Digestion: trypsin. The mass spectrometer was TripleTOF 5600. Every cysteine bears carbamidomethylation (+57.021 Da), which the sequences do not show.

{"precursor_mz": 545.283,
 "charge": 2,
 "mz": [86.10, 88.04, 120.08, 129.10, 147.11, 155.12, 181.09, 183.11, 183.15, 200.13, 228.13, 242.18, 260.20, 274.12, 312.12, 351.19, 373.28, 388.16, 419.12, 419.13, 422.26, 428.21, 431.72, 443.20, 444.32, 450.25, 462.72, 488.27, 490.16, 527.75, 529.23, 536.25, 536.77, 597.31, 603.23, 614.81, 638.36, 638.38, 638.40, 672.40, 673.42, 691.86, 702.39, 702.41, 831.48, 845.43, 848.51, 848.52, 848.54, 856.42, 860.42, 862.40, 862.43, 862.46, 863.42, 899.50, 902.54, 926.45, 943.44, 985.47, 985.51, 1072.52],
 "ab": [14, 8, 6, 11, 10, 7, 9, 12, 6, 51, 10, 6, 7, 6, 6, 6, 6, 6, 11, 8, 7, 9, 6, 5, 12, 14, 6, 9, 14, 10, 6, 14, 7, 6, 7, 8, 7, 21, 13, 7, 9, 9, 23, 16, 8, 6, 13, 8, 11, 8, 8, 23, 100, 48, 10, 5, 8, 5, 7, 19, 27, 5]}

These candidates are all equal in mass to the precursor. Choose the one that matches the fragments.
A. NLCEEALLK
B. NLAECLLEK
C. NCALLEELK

Answer: A, NLCEEALLK. Ion types: b and y; matched: 9 for A, 5 for B and 3 for C.

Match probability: 0.99
Annotation:
86.10 immonium L/I
260.20 y2
373.28 y3
388.16 b3
419.12 int CEE
431.72 y7^2+
444.32 y4
488.27 y8^2+
536.77 parent-17^2+
702.39 y6
862.43 y7
943.44 b8